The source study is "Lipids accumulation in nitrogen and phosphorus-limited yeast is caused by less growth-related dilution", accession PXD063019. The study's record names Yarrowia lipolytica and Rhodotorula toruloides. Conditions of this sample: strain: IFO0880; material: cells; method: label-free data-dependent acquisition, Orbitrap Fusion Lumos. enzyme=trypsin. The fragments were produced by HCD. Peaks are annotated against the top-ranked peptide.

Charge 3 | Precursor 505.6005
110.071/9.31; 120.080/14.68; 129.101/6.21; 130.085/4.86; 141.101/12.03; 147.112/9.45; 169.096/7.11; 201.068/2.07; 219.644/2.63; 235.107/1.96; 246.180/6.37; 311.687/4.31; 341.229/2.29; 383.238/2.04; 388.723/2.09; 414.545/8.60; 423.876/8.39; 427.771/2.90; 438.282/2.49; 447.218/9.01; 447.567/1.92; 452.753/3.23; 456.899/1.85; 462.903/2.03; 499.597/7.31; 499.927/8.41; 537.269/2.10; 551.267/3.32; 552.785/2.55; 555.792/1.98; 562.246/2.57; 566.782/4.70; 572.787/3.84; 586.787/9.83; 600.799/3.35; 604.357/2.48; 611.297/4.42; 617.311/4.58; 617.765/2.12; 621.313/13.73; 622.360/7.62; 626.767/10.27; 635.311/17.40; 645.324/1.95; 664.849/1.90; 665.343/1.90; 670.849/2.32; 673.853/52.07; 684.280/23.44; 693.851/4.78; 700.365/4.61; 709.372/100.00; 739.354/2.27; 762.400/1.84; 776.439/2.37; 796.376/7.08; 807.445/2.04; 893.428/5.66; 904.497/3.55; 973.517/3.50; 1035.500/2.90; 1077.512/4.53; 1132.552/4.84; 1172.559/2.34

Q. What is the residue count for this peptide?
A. Number of residues: 13.

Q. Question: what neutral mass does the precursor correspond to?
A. Taking the proton mass 1.00728 off the m/z and then multiplying by 3 gives 1513.780 Da.

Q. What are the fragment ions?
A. y1 +K (147.112), y2 +V (246.180), y3 +H (383.238), y4 +C[+125.0477] (611.297), y5 +Q (739.354), y6 +G (796.376), y7 +P (893.428), y7++ (447.218), y9 +PS (1077.512), y10++ +R (617.311), y11++ +L (673.853), y12++ +A (709.372), b2 +PA (169.096), b4 +LR (438.282), b4++ (219.644), b6 +PS (622.360), b6++ (311.687), b8 +PG (776.439), b8++ (388.723), b9 +Q (904.497), b9++ (452.753), b10 +C[+125.0477] (1132.552), b10++ (566.782), b11++ +H (635.311), y1-H2O (129.101), y1-NH3 (130.085), y11-H2O++ (664.849), y11-NH3++ (665.343), y12-H2O++ (700.365), b6-H2O (604.357), a2 (141.101), parent-H2O+++ (499.597), parent-NH3+++ (499.927), int(ALR) (341.229), imm(H) (110.071)

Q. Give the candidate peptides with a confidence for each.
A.
- PALRPSPGQC[+125.0477]HVK: near certain, 99%

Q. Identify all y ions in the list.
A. y1, y2, y3, y4, y5, y6, y7, y9, y10, y11 and y12.

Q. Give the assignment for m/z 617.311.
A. m/z 617.311, ion y10++, the last 10 residues (RPSPGQCHVK), charge 2+.